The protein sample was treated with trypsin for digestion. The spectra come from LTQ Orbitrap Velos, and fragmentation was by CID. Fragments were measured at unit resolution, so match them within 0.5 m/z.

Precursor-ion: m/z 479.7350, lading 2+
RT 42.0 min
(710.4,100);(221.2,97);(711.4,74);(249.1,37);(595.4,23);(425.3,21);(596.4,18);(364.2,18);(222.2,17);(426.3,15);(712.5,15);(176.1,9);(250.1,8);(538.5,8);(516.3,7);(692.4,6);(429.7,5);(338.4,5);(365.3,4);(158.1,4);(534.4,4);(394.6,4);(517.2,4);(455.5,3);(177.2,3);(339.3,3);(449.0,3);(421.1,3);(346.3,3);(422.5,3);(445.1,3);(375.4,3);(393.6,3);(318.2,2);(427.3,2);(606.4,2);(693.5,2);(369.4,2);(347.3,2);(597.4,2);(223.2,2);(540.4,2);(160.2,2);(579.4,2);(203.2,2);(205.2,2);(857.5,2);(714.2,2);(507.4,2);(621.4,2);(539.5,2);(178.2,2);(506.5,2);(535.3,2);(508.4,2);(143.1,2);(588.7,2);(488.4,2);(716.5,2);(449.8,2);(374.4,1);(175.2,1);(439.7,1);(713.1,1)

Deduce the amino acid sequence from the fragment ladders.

Precursor at m/z 479.7350 and 2+, hence neutral mass 957.455 Da.

y-ion series, C-terminus onward, starting at 19.018 (water plus a proton):
y1 175.2: +156.2 = R
y2 338.4: +163.2 = Y
y3 425.3: +86.9 = S
y4 538.5: +113.2 = L/I
y5 595.4: +56.9 = G
y6 710.4: +115.0 = D
Gap between the last y ion and the whole peptide (MH+): 248.1 = possibly F + T, or M(+15.99) + T (order not shown)

Stepping through the b ions from the N-terminus, beginning from a proton (1.007):
b2 249.1: +248.1 = possibly F + T, or M(+15.99) + T (order not shown)
b3 364.2: +115.1 = D
b5 534.4: +170.2 = possibly A + V, or G + L/I (order not shown)
b6 621.4: +87.0 = S
Gap from the last b ion to MH+ - H2O: 319.1 = possibly R + Y (order not shown)

That gives [248.1]DGLSYR; these steps do not settle the rest. Leu and Ile weigh the same, so both are written L.

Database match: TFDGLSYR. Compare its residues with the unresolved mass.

The gap of 248.1 is TF, calculated 248.116.
Its calculated mass is 957.456 Da, and the precursor gives 957.455.

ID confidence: very strong, 99%
Peak labels: 710.4 y(6), 221.2 a(2), 249.1 b(2), 595.4 y(5), 425.3 y(3), 364.2 b(3), 538.5 y(4), 516.3 b(5)-H2O, 692.4 y(6)-H2O, 338.4 y(2), 365.3 b(3) M+1, 158.1 y(1)-NH3, 534.4 b(5), 346.3 b(3)-H2O, 621.4 b(6), 539.5 y(4) M+1, 535.3 b(5) M+1, 175.2 y(1)